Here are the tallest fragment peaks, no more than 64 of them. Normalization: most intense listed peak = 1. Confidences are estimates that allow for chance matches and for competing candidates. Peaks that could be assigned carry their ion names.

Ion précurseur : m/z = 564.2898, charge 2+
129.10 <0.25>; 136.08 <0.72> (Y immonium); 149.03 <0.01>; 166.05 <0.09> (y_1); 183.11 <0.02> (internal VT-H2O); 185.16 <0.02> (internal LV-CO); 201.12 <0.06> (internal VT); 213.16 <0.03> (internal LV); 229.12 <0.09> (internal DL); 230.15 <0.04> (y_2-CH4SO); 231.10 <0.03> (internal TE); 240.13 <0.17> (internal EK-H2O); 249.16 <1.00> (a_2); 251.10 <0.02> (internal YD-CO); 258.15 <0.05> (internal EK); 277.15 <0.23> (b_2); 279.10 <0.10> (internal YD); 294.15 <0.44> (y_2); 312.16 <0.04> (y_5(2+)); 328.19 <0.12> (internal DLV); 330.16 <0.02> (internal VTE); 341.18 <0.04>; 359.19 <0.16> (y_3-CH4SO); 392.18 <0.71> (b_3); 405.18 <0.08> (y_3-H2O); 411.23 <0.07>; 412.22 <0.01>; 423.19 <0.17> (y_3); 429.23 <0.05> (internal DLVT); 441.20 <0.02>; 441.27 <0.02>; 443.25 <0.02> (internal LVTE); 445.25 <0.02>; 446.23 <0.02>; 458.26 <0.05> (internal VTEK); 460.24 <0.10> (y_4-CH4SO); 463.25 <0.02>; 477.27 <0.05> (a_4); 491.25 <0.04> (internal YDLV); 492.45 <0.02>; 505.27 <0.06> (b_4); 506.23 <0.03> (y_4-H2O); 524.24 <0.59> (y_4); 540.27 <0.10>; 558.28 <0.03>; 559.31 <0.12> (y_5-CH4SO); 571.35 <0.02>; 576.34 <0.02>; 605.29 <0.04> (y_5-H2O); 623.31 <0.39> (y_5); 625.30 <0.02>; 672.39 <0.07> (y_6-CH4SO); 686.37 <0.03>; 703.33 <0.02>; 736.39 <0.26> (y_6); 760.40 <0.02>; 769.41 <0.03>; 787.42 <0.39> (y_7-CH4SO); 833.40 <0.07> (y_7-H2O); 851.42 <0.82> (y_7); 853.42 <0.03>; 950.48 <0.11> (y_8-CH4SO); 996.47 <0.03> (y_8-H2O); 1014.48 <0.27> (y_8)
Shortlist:
#1 LYDLVTEKM(+15.99) | 0.99
Modified residues: oxidation on M9
Monoisotopic mass: 1126.5580 Da
Precursor mass error: +6.2 ppm
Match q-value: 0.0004
Protein: Nucleotide exchange factor SIL1 (SIL1, Q9H173)
Protein positions: 336-344
Observed mass: 1126.565 Da

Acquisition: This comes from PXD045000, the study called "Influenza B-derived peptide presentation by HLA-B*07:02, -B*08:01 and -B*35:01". Source organism: Homo sapiens. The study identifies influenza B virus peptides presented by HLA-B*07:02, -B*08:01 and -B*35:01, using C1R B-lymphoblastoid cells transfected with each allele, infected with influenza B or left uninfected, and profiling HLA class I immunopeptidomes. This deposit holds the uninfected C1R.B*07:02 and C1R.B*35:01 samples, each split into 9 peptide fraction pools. Cryomilled cell lysis, HLA-I immunoaffinity purification with W6/32, acid elution, RP-HPLC fractionation pooled into 9 pools, iRT peptides spiked; DDA LC-MS/MS on Q Exactive Plus. Data were acquired on peptides that had not been treated with a protease.